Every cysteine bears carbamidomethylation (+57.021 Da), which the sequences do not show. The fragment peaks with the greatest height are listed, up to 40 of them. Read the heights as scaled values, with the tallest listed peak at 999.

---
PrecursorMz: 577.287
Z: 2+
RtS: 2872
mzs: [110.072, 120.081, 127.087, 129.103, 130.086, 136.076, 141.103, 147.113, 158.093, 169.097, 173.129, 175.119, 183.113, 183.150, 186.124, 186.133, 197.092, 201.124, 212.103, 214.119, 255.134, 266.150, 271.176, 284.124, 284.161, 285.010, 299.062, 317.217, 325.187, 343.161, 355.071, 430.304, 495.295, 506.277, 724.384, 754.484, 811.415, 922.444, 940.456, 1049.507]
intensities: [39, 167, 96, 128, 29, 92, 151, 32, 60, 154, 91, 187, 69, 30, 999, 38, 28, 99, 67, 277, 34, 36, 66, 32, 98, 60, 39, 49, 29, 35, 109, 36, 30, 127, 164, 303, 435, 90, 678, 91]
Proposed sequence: NVESFASMLR (prob. 0.99)
Chemical formula: C49H80N14O16S
Calculated monoisotopic mass: 1152.5597 Da
Share of listed intensity explained: 62%
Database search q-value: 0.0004
Measured neutral mass: 1152.559 Da
Residues the ladder does not order: N1-V2, F5-A6, S7-L9
Fragment assignments: 175.119 = y1, 506.277 = y4, 724.384 = y6, 811.415 = y7, 940.456 = y8, 214.119 = b2, 343.161 = b3, 158.093 = y1-NH3, 271.176 = y2-NH3, 922.444 = y8-H2O, 197.092 = b2-NH3, 186.124 = a2, 120.081 = imm. F

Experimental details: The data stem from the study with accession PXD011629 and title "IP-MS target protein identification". Recorded for this sample: material: SDS-PAGE gel band of immunoprecipitate; treatment: immunoprecipitation with monoclonal antibody; extract: antibody pull-down, in-gel digest. The protein sample was treated with trypsin for digestion. For these spectra the fragmentation method was HCD.